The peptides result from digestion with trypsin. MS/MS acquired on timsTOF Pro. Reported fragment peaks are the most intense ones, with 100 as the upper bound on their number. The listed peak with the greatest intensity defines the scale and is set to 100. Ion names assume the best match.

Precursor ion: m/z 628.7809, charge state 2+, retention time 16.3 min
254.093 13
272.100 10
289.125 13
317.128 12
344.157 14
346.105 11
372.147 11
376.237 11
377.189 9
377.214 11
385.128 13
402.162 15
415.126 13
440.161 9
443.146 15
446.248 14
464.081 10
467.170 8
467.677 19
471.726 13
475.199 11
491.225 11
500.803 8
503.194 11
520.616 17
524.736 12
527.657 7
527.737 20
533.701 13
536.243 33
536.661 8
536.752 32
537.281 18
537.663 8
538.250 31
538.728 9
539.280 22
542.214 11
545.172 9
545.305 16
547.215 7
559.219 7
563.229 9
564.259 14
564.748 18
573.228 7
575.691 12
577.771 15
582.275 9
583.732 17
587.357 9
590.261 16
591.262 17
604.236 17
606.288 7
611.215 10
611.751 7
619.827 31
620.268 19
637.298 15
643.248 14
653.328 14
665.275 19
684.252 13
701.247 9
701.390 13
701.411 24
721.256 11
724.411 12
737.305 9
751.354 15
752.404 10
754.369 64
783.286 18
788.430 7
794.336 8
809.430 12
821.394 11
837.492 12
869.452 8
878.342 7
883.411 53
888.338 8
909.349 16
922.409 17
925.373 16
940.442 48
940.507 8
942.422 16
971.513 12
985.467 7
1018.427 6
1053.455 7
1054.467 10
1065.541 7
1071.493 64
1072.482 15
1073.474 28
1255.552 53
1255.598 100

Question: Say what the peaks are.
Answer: 539.280 = y5 | 653.328 = y6 +N | 754.369 = y7 +T | 883.411 = y8 +Q[Deamidated] | 940.442 = y9 +G | 1071.493 = y10 +M | 536.243 = y10^2 | 317.128 = b3 +GQM | 503.194 = b5 +GQ[Deamidated] | 604.236 = b6 +T | 922.409 = y9-H2O | 1053.455 = y10-H2O | 1054.467 = y10-NH3 | 527.737 = y10-NH3^2 | 591.262 = y11-H2O^2 | 701.247 = b7-NH3 | 475.199 = a5 | 620.268 = precursor-NH3^2 | 402.162 = internal-GQ[Deamidated]TN

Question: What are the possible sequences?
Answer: GQMGQ[Deamidated]TNYSAAK (secure)

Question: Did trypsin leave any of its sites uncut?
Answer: No site was missed.

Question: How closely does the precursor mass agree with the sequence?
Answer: Computed m/z 628.7824, giving -2.4 ppm error.

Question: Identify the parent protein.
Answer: Acetoacetyl-CoA reductase (CCNA_00545, A0A0H3C629), residues 140 to 151.